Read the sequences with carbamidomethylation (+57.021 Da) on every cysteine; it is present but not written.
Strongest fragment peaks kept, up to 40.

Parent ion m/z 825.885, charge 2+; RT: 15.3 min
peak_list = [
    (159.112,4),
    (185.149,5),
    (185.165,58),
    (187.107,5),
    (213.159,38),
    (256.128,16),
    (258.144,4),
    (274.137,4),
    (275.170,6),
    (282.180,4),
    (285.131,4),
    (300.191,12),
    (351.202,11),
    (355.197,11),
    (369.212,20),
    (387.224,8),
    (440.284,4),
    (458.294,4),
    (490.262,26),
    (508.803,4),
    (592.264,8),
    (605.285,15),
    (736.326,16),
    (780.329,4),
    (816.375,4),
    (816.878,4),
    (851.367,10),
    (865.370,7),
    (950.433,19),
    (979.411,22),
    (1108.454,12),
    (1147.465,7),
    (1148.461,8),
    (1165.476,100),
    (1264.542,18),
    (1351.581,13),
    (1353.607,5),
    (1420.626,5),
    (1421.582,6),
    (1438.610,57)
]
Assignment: IVSSVGENEMDSQQK
Est. probability: 0.99
Mods: none
Molecular formula: C66H111N19O28S
Intensity explained: 83%
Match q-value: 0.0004
Residues whose order the peaks leave open: I1-V2, S12-Q13, Q14-K15
Peaks accounted for:
159.112 internal VS-CO
185.165 a2
187.107 internal VS
213.159 b2
256.128 internal VSS-H2O
258.144 y2-NH3
274.137 internal VSS
275.170 y2
282.180 b3-H2O
300.191 b3
369.212 b4-H2O
387.224 b4
490.262 y4
605.285 y5
736.326 y6
816.878 precursor-H2O++
865.370 y7
979.411 y8
1108.454 y9
1147.465 y10-H2O
1148.461 y10-H2O isotope
1165.476 y10
1264.542 y11
1351.581 y12
1421.582 y13-NH3
1438.610 y13

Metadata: The specimen is from Nicotiana benthamiana. Conditions of this sample: material: leaf; treatment: AZD-8055 (TOR inhibitor); dose: 10 µM. The sample was digested using trypsin. The peptide ions were fragmented by HCD; the mass spectrometer was Q Exactive.